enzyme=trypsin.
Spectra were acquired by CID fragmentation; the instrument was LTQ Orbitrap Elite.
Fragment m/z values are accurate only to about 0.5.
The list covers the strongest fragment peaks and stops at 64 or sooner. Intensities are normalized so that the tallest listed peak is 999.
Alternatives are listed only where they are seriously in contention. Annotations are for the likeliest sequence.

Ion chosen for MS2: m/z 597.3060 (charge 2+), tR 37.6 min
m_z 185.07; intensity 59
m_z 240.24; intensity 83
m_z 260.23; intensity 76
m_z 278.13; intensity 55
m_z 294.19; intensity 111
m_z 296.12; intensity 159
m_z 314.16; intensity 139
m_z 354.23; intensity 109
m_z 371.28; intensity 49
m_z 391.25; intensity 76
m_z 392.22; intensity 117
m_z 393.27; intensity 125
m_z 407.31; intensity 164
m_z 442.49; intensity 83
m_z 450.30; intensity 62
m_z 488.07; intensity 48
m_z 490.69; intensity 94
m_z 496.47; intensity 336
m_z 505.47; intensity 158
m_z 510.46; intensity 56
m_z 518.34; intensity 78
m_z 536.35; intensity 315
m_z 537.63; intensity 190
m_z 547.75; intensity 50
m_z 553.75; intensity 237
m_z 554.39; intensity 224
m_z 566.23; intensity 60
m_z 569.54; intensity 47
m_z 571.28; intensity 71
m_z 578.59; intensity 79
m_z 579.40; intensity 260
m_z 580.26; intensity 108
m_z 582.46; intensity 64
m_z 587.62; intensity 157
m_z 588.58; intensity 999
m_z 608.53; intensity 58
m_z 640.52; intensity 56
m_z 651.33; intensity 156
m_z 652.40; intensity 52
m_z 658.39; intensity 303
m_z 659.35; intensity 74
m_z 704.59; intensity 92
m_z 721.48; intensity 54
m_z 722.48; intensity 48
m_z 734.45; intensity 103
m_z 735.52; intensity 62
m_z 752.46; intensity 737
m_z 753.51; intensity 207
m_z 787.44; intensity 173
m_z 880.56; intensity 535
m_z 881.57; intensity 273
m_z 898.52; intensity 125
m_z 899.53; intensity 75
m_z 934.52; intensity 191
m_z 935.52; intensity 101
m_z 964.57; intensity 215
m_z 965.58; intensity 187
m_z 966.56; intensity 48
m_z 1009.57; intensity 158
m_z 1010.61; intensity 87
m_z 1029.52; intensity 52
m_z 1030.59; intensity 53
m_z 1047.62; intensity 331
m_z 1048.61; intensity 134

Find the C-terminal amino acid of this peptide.
Residue: lysine (K).

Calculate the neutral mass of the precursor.
1192.597 Da, obtained as 2 × (m/z − 1.00728).

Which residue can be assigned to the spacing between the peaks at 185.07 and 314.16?
Peak-to-peak difference 129.09; matches glutamate (E), residue mass 129.04.

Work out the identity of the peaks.
260.23: y2 +LK
407.31: y3 +F
536.35: y4 +E
651.33: y5 +D
752.46: y6 +T
880.56: y7 +K
1009.57: y8 +E
505.47: y8++
185.07: b2 +SP
314.16: b3 +E
658.39: b6 +KTD
787.44: b7 +E
934.52: b8 +F
1047.62: b9 +L
518.34: y4-H2O
734.45: y6-H2O
496.47: y8-H2O++
296.12: b3-H2O
640.52: b6-H2O
1029.52: b9-H2O
1030.59: b9-NH3
588.58: precursor-H2O++
652.40: y5 iso1
659.35: b6 iso1
753.51: y6 iso1
881.57: y7 iso1
935.52: b8 iso1
1010.61: y8 iso1
1048.61: b9 iso1

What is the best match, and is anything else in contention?
- SPEKTDEFLK 0.99

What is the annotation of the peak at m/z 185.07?
m/z 185.07 is labelled b2, which refers to the first 2 residues (SP), charge 1+.

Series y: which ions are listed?
y2, y3, y4, y5, y6, y7 and y8.

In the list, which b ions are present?
b2, b3, b6, b7, b8 and b9.

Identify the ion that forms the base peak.
m/z 588.58 represents precursor-H2O++, namely the whole peptide after loss of water.